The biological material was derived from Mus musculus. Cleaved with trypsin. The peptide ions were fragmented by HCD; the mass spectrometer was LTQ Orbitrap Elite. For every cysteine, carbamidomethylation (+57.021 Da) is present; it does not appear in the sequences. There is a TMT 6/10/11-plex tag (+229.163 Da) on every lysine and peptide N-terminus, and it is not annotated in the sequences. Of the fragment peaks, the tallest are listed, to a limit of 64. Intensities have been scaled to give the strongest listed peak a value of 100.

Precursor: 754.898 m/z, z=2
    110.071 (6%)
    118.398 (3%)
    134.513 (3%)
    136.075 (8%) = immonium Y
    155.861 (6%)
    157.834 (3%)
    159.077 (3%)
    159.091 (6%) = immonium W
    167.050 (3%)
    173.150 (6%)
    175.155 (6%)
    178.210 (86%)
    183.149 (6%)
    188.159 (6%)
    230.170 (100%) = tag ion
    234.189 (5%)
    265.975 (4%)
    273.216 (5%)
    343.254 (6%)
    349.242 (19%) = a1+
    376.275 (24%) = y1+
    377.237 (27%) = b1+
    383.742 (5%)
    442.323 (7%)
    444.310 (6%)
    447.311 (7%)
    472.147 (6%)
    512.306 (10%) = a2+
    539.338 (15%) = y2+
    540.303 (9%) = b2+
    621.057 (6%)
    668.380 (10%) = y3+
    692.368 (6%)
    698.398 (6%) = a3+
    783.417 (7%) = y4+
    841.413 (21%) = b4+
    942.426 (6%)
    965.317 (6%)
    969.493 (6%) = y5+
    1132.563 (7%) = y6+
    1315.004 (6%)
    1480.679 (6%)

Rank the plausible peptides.
FYWDEYK (secure)

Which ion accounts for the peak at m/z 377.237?
The peak at m/z 377.237 belongs to b1+, i.e. the first residue (F), charge 1+.